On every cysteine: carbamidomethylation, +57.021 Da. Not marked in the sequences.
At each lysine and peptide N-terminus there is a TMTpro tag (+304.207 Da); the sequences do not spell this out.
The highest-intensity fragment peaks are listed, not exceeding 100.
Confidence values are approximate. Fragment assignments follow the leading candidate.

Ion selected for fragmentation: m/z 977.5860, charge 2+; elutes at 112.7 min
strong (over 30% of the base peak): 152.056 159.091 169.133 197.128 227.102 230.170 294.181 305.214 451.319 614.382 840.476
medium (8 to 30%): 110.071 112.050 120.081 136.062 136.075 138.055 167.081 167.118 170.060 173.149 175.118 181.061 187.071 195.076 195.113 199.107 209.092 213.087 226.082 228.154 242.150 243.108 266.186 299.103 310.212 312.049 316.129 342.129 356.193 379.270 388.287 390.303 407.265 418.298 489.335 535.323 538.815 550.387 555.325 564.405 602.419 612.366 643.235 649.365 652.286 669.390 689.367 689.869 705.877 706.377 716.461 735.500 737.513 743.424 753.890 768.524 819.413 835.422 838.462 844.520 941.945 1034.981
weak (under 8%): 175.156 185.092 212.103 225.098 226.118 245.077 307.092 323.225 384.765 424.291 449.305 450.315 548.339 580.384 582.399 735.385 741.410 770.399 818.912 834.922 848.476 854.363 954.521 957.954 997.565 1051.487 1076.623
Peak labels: y1 = 451.319, tag ion = 305.214, b1 = 418.298, b2 = 489.335, y3 = 669.390, b4 = 716.461, b5 = 844.520, b3 = 602.419, a1 = 390.303, y6 = 997.565
Peptide: LALNQISQISMK - 90%
Bonds covered: 8 of 11
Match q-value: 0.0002
From protein: Ribosome-recycling factor, mitochondrial (MRRF, Q96E11)
Organism: Homo sapiens
Stretches of unproven order: S7-I9, S10-M11

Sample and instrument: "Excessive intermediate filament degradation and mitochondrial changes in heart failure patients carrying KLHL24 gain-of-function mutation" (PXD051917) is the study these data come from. Sampled organism(s): Homo sapiens. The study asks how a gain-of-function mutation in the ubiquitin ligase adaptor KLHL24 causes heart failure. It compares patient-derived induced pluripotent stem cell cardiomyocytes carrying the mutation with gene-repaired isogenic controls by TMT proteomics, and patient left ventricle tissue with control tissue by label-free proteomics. Digestion enzyme: trypsin. Instrument used: Orbitrap Exploris 480. Fragmentation used: HCD.